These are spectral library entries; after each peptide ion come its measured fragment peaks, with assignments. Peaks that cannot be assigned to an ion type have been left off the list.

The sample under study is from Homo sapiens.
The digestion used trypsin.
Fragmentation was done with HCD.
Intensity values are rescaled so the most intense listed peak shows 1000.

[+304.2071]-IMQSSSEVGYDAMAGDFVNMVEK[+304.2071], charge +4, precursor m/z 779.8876
{"mz": 120.08, "int": 897} [immonium F]
{"mz": 136.07, "int": 624} [immonium Y]
{"mz": 199.07, "int": 128} [int. SE-H2O]
{"mz": 217.08, "int": 146} [int. SE]
{"mz": 305.21, "int": 207} [whole tag]
{"mz": 336.12, "int": 100} [int. GYD]
{"mz": 418.30, "int": 384} [b1]
{"mz": 451.32, "int": 929} [y1]
{"mz": 549.34, "int": 292} [b2]
{"mz": 562.35, "int": 101} [y2-H2O]
{"mz": 580.36, "int": 1000} [y2]
{"mz": 677.39, "int": 416} [b3]
{"mz": 679.43, "int": 402} [y3]
{"mz": 764.43, "int": 216} [b4]
{"mz": 810.47, "int": 151} [y4]
{"mz": 851.46, "int": 183} [b5]
{"mz": 920.48, "int": 147} [b6-H2O]
{"mz": 924.51, "int": 219} [y5]
{"mz": 1067.53, "int": 444} [b7]
{"mz": 1166.59, "int": 119} [b8]
Confidence: 0.99